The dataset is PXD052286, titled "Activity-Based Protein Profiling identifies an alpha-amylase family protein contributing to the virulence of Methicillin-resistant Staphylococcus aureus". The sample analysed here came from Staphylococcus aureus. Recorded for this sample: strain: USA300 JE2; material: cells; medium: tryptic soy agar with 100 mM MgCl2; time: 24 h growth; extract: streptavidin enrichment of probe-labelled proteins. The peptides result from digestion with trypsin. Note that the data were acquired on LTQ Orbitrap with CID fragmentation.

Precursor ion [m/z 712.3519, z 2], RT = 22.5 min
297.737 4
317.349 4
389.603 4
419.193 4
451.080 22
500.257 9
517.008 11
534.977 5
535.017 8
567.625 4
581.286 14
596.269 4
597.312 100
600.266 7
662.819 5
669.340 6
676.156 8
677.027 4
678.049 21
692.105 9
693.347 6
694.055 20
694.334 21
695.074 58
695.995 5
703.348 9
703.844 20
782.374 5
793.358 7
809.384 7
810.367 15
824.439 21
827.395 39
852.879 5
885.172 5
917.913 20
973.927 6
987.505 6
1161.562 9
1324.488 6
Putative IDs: {"VYSSYINPPNNR": "confident, 99%"}
Mods: none; Molecular formula: C63H94N18O20; Calculated mass: 1422.6892 Da; Protein match: ATP-dependent helicase (dnaQ, A0A068DYF6); Position in protein: 37-48; Protein's organism: Staphylococcus aureus; Residues the ladder does not order: I6-N7, P9-R12
Annotation:
297.737 4 unknown
317.349 4 unknown
389.603 4 unknown
419.193 4 b4-H2O
451.080 22 unknown
500.257 9 y4
517.008 11 unknown
534.977 5 unknown
535.017 8 unknown
567.625 4 unknown
581.286 14 y10^2
596.269 4 unknown
597.312 100 y5
600.266 7 b5
662.819 5 y11^2
669.340 6 unknown
676.156 8 unknown
677.027 4 unknown
678.049 21 unknown
692.105 9 unknown
693.347 6 unknown
694.055 20 unknown
694.334 21 y6-NH3
695.074 58 unknown
695.995 5 unknown
703.348 9 p-H2O^2
703.844 20 p-NH3^2
782.374 5 unknown
793.358 7 unknown
809.384 7 b7-H2O
810.367 15 b7-NH3
824.439 21 y7
827.395 39 b7
852.879 5 unknown
885.172 5 unknown
917.913 20 unknown
973.927 6 unknown
987.505 6 y8
1161.562 9 y10
1324.488 6 unknown